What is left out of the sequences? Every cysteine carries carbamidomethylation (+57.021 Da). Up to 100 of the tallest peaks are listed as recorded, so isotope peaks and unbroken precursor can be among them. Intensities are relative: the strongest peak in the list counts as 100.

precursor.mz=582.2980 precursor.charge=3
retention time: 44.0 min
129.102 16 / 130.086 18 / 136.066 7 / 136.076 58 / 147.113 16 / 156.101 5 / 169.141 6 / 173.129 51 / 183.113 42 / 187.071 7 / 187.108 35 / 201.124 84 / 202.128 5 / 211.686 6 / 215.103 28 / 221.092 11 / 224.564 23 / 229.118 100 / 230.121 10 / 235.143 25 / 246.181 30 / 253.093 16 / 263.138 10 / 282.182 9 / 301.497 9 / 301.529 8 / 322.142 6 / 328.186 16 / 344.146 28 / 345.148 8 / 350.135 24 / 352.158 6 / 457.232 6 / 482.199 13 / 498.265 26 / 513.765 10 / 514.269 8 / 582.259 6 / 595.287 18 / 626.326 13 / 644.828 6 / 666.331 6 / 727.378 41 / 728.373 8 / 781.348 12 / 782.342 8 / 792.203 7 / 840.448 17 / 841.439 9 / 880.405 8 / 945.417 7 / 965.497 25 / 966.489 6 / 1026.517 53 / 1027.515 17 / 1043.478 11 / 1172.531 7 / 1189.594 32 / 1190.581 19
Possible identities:
* LDVEVYGEITQHDVK | 99%
Mods: none; Formula: C77H121N19O27; Explained intensity: 72%; Bonds covered: 11 of 14; Taxon: Streptomyces peucetius; Measured neutral mass: 1743.872 Da; Residues the ladder does not order: L1-D2, G7-E8, H12-D13
Matched peaks: 129.102: y1-H2O; 130.086: y1-NH3; 136.076: imm(Y); 147.113: y1; 187.071: GE internal; 187.108: DV-CO internal; 201.124: a2; 202.128: a2 iso1; 215.103: DV internal; 221.092: YG internal; 229.118: b2; 230.121: b2 iso1; 235.143: VY-CO internal; 246.181: y2; 253.093: HD internal; 263.138: VY internal; 328.186: b3; 344.146: DVE internal; 345.148: DVE internal iso1; 350.135: YGE internal; 457.232: b4; 482.199: TQHD internal; 498.265: y4; 513.765: y9(2+); 514.269: y9(2+) iso1; 595.287: y10(2+); 626.326: y5; 644.828: y11(2+); 727.378: y6; 840.448: y7; 1026.517: y9; 1027.515: y9 iso1; 1189.594: y10

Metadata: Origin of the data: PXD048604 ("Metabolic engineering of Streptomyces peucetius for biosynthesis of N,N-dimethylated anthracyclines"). Species of origin: Streptomyces peucetius subsp. caesius. Proteolysis was carried out with trypsin. The peptide ions were fragmented by HCD; the mass spectrometer was Q Exactive HF.